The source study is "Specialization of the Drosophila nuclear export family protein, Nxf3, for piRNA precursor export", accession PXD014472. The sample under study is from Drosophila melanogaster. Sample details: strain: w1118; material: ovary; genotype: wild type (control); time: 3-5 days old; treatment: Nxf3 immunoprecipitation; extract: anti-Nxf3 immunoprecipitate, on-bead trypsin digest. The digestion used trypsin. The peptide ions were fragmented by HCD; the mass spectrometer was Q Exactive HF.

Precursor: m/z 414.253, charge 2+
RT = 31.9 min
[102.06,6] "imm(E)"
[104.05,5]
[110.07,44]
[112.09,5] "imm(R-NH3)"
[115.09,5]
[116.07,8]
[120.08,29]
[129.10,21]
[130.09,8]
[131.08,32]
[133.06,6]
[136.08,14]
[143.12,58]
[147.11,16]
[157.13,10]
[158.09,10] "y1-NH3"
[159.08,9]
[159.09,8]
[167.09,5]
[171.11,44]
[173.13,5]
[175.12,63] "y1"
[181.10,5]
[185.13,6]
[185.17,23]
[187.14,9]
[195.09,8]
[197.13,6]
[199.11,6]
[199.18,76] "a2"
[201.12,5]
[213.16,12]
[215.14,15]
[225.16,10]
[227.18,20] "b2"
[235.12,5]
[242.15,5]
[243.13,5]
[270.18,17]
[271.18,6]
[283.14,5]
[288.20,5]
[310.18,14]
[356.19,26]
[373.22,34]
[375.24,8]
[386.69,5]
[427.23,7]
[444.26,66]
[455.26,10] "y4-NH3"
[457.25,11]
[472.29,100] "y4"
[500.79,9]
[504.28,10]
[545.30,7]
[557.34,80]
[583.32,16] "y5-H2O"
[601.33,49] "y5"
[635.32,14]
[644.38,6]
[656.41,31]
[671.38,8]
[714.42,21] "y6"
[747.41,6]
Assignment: ILESLPR
Confidence: 0.45
Other possibilities: IIESLPR (0.45)